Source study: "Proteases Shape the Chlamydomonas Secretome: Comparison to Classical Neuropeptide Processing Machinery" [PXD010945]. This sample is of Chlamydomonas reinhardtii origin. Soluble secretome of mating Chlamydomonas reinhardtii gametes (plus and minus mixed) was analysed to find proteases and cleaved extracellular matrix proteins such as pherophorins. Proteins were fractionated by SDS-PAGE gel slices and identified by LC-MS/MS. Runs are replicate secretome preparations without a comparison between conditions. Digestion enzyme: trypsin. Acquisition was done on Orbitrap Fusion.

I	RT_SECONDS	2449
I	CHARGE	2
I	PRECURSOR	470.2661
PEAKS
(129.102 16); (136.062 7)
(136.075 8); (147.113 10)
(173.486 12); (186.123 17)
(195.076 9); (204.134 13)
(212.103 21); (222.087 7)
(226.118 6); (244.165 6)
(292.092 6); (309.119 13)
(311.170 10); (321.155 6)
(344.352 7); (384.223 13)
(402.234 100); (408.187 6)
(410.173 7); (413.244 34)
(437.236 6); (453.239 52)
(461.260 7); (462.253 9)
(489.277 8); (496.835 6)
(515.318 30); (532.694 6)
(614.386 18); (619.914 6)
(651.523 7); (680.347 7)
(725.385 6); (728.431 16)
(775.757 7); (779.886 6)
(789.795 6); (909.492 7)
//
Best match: NPNVLPTGK
Estimated confidence: confident, 99%
Modifications: none; Formula: C41H70N12O13; Monoisotopic mass: 938.5185 Da; Precursor error: -0.9 ppm; Bonds covered: 7 of 8; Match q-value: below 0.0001; Precursor neutral mass: 938.518 Da; Stretches of unproven order: P6-T7
Fragment matches: 129.102 is y1-H2O, 147.113 is y1, 186.123 is y2-H2O, 195.076 is b2-NH3, 204.134 is y2, 212.103 is b2, 309.119 is b3-NH3, 311.170 is internal-PNV, 384.223 is y4-H2O, 402.234 is y4, 408.187 is b4-NH3, 413.244 is y8++, 461.260 is p-H2O++, 515.318 is y5, 614.386 is y6, 728.431 is y7